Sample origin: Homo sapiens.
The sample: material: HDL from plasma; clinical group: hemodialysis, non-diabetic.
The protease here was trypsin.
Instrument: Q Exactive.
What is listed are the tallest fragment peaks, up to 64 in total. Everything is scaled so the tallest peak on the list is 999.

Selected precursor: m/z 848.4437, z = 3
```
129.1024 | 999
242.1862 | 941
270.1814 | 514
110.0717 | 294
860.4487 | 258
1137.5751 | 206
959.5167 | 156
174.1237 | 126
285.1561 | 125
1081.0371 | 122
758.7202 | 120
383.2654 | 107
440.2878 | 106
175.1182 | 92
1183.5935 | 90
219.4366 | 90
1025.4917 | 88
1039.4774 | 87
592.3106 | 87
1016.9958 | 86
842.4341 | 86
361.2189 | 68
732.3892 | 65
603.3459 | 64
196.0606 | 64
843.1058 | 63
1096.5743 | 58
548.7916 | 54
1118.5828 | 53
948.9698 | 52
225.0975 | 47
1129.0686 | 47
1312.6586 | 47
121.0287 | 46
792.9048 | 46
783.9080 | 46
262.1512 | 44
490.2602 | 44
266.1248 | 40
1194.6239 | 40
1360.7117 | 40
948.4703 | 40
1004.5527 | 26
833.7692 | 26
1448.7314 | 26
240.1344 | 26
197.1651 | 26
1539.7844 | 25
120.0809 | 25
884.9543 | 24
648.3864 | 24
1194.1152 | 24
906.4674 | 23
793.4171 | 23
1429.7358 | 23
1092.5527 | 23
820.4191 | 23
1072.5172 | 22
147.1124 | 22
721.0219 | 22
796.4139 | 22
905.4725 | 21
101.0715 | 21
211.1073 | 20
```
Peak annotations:
175.1182  y1
262.1512  y2
361.2189  y3
490.2602  y4
603.3459  y5
732.3892  y6
860.4487  y7
959.5167  y8
1096.5743  y9
548.7916  y9^2
1183.5935  y10
592.3106  y10^2
1312.6586  y11
1539.7844  y13
948.4703  y16^2
1016.9958  y17^2
1081.0371  y19^2
721.0219  y19^3
1137.5751  y20^2
758.7202  y20^3
1194.1152  y21^2
796.4139  y21^3
270.1814  b2
383.2654  b3
440.2878  b4
648.3864  b6
905.4725  b8
1004.5527  b9
1118.5828  b10
1360.7117  b12
792.9048  b14^2
842.4341  b15^2
906.4674  b16^2
1072.5172  y19-NH3^2
1129.0686  y20-NH3^2
1429.7358  b13-H2O
783.9080  b14-H2O^2
129.1024  a1
242.1862  a2
225.0975  int. SH
266.1248  int. HQ
101.0715  imm Q
110.0717  imm H
948.9698  y16^2 iso1
1194.6239  y21^2 iso1
Candidates:
1. [+57.0215]-VILGAHQEVNLESHVQEIEVSR (fair)